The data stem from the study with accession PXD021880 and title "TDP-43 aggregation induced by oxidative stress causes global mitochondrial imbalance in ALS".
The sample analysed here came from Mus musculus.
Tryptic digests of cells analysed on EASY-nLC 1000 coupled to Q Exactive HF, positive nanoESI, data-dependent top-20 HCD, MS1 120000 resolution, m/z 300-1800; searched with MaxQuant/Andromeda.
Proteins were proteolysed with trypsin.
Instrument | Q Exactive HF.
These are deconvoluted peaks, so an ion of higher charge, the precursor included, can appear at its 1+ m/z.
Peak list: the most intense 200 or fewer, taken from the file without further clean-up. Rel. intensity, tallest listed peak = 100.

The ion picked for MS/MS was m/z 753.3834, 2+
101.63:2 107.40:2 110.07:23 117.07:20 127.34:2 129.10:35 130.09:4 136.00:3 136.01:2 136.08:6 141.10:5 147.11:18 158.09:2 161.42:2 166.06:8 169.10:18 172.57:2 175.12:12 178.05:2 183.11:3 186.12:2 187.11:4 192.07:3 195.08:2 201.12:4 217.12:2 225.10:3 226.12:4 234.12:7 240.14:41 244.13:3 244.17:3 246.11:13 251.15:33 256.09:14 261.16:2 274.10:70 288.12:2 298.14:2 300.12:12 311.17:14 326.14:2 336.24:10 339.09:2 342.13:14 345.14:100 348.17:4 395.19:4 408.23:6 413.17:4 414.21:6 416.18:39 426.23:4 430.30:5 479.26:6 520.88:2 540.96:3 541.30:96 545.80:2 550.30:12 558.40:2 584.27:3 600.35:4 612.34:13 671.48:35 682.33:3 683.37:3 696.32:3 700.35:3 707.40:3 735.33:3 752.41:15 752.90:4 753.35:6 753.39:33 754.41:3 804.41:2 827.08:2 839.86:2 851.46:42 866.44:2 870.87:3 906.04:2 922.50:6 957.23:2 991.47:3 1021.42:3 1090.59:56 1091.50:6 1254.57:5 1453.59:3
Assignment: [Carbamidomethyl]-SEAAPAAPAAAPPAEK
Confidence in the match: likely
Lower-ranked matches: SE[Carbamidomethyl]AAPAAPAAAPPAEK - long shot
The peaks do not settle the modification site.
Observed mass: 1504.752 Da
Interpreted peaks, taking the likeliest candidate:
a1 117.07
y1-H2O 129.10
y1-NH3 130.09
int AP-CO 141.10
y1 147.11
int AP 169.10
int AAP 240.14
a2 246.11
b2-H2O 256.09
b2 274.10
int PAE 298.14
int AAPA 311.17
b3 345.14
int PPAE 395.19
int PAAPA 408.23
b4 416.18
y9++ 426.23
int PAAPAA 479.26
y5 541.30
y12++ 545.80
b6 584.27
y6 612.34
y7 683.37
parent++ 753.39
y9 851.46
y10 922.50
y12 1090.59